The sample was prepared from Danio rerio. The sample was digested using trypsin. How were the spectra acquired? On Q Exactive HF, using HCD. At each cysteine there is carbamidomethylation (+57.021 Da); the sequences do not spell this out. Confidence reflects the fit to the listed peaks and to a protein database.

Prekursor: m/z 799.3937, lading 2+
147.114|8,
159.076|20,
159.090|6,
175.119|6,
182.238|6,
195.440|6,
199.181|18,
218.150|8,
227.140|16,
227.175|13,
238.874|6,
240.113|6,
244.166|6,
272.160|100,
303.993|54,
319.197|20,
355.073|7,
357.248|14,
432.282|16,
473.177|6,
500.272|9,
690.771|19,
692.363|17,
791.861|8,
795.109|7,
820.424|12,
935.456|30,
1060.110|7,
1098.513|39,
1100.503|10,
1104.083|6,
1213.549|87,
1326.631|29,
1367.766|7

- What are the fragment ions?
  y(1)+ +K 147.114 | y(2)+ +A 218.150 | y(3)+ +T 319.197 | y(4)+ +L 432.282 | y(6)+ +ME 692.363 | y(7)+ +Q 820.424 | y(8)+ +D 935.456 | y(9)+ +Y 1098.513 | y(10)+ +D 1213.549 | y(11)+ +I 1326.631 | b(2)+ +TG 159.076 | b(3)+ +L 272.160 | b(5)+ +ID 500.272 | a(3)+ 244.166 | internal LI-CO 199.181 | internal LI 227.175

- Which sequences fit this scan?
  1. TGLIDYDQMELTAK (firm, 99%)

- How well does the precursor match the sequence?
  Theoretical m/z 799.3925; mass error +1.5 ppm.

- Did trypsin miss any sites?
  No site was missed.